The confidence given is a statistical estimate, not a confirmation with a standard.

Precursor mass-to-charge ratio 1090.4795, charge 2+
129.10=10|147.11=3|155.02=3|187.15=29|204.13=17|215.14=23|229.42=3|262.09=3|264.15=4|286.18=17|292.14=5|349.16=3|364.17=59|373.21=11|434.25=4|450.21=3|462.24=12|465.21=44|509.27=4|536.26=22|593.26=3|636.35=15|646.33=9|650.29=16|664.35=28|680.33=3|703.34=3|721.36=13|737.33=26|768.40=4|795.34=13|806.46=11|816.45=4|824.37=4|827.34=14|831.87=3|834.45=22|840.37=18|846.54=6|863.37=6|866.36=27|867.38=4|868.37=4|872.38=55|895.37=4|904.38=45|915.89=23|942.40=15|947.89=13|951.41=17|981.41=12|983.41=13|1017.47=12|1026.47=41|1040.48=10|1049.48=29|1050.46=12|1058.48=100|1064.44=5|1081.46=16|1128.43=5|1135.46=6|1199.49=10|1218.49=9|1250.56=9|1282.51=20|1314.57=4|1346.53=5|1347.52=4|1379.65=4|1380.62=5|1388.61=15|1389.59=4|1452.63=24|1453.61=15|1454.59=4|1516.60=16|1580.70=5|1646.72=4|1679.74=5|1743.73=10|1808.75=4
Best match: TIASPGHGIM[Oxidation]AM[Oxidation]DESNATC[Carbamidomethyl]GK
Confidence: 0.99
Alternative assignments: none
Molecular formula: C86H142N26O34S3; Monoisotopic mass: 2178.9344 Da; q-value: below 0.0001; Precursor neutral mass: 2178.944 Da
Annotation: 129.10 -> y1-H2O, 147.11 -> y1, 187.15 -> a2, 204.13 -> y2, 215.14 -> b2, 262.09 -> TC[Carbamidomethyl] internal, 286.18 -> b3, 292.14 -> PGH internal, 364.17 -> y3, 373.21 -> b4, 462.24 -> PGHGI internal, 465.21 -> y4, 509.27 -> b6-H2O, 536.26 -> y5, 636.35 -> a7, 646.33 -> b7-H2O, 650.29 -> y6, 664.35 -> b7, 703.34 -> b8-H2O, 721.36 -> b8, 737.33 -> y7, 795.34 -> y15-CH4SO++, 806.46 -> a9, 816.45 -> b9-H2O, 827.34 -> y15++, 834.45 -> b9, 866.36 -> y8, 872.38 -> y17-CH4SO++, 895.37 -> y17-H2O++, 904.38 -> y17++, 915.89 -> y18-CH4SO++, 947.89 -> y18++, 951.41 -> y19-CH4SO++, 981.41 -> y9, 983.41 -> y19++, 1058.48 -> p-CH4SO++, 1064.44 -> y10-CH4SO, 1081.46 -> p-H2O++, 1128.43 -> y10, 1282.51 -> y12-CH4SO, 1314.57 -> b13, 1516.60 -> y14, 1580.70 -> b16-CH4SO

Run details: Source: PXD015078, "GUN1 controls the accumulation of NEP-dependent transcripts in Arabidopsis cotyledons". The sample was sourced from Arabidopsis thaliana. The sample: strain: Col-0; genotype: wild type; material: seedlings (cotyledons); treatment: none (no lincomycin); time: 6 days after sowing; extract: soluble protein fraction. enzyme=trypsin. Measured on Q Exactive.